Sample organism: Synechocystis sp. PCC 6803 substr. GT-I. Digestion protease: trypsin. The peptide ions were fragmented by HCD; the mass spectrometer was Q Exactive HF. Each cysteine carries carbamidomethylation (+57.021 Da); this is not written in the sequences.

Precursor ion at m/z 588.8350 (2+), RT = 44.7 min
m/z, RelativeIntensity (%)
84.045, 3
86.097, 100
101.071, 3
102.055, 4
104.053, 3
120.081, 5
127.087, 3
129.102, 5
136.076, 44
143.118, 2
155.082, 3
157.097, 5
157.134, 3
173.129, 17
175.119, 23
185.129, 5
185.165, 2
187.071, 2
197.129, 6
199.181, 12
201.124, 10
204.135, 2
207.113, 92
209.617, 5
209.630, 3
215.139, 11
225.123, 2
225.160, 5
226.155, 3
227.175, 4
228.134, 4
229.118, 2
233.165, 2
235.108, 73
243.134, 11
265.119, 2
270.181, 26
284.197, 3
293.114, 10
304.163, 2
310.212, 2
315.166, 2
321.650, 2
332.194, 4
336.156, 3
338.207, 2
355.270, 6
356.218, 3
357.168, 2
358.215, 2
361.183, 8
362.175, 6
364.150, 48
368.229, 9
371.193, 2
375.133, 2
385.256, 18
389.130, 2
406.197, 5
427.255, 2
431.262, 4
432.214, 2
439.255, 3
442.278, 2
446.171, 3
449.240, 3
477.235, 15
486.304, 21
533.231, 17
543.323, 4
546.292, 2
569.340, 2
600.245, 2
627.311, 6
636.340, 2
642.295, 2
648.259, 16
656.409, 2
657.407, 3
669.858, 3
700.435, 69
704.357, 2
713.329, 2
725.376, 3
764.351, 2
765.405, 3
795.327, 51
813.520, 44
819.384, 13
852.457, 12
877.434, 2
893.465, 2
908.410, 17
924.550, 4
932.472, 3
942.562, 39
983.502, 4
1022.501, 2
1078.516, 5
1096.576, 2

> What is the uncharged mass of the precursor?
In daltons, 1175.655, from (m/z − 1.00728) × 2.

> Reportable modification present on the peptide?
None.

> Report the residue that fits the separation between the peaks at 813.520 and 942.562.
Here the gap is 129.042, a match for glutamate (E) with its residue mass of 129.043.

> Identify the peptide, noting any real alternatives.
AYELITTPLR
Match confidence: confident

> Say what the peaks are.
* 84.05 = immonium E-H2O
* 86.10 = immonium L/I
* 102.06 = immonium E
* 136.08 = immonium Y
* 175.12 = y1
* 197.13 = internal IT-H2O
* 199.18 = internal LI-CO
* 207.11 = a2
* 215.14 = internal IT
* 225.12 = internal EL-H2O
* 227.18 = internal LI
* 235.11 = b2
* 243.13 = internal EL
* 265.12 = internal YE-CO
* 293.11 = internal YE
* 336.16 = a3
* 338.21 = internal ELI-H2O
* 356.22 = internal ELI
* 364.15 = b3
* 368.23 = y3-NH3
* 385.26 = y3
* 406.20 = internal YEL
* 449.24 = a4
* 477.24 = b4
* 486.30 = y4
* 569.34 = y5-H2O
* 700.44 = y6
* 813.52 = y7
* 924.55 = y8-H2O
* 942.56 = y8

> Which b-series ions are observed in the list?
b2, b3 and b4.